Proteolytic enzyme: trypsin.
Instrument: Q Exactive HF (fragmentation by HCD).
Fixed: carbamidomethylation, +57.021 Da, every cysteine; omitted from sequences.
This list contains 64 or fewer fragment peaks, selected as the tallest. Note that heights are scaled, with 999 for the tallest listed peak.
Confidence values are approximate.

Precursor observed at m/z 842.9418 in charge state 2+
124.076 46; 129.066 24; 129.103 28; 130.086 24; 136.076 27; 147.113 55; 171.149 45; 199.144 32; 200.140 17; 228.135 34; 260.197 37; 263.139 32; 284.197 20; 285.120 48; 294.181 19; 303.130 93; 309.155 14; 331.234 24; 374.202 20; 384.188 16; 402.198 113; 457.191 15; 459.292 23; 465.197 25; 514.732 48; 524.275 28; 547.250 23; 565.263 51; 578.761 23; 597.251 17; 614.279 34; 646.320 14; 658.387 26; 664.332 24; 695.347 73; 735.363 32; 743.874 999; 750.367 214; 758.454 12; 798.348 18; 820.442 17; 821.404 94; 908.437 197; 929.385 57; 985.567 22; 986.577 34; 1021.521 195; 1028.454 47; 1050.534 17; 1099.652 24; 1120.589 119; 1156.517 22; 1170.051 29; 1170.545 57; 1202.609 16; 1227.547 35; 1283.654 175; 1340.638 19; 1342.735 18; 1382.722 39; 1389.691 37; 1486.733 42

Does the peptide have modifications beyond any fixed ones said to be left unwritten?
None.

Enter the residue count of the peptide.
The peptide is 15 residues long.

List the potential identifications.
VVPPNQTEMMVQALK - 99%

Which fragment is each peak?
{"y1+": 147.113, "y2+": 260.197, "y3+": 331.234, "y4+": 459.292, "y7+": 820.442, "y9+": 1050.534, "y12+": 1389.691, "y12++": 695.347, "y13+": 1486.733, "y13++": 743.874, "b2+": 199.144, "y1-H2O+": 129.103, "y1-NH3+": 130.086, "y13-NH3++": 735.363, "a2+": 171.149, "internal VPP": 294.181, "internal PPN": 309.155}

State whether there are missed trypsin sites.
No missed sites.